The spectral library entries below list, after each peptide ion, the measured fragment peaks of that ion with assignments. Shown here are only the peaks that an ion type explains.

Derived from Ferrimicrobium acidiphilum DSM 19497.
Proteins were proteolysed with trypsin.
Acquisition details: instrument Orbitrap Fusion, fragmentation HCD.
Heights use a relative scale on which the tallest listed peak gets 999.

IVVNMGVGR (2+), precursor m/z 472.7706
175.119	46	y1
185.165	460	a2
213.160	313	b2
214.119	34	int. VN
232.142	26	y2
345.162	20	int. VNM
388.231	157	y4
519.272	122	y5
616.285	34	y6-NH3
633.315	350	y6
715.355	37	y7-NH3
732.383	999	y7
831.451	165	y8
Reliability: 99%

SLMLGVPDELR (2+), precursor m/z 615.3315
173.128	198	a2
175.119	24	y1
201.123	274	b2
217.136	78	int. LM-CO
245.131	54	int. LM
270.181	24	int. LGV
288.204	28	y2
302.152	48	int. MLG
332.163	232	b3
401.220	36	int. MLGV
417.247	73	y3
445.250	36	b4
484.259	66	b5-H2O
502.270	39	b5
515.271	23	y9++
573.341	23	a6
601.335	51	b6
612.297	27	y5-NH3
629.325	792	y5
728.393	126	y6
785.416	999	y7
898.499	517	y8
1029.540	280	y9
Reliability: 99%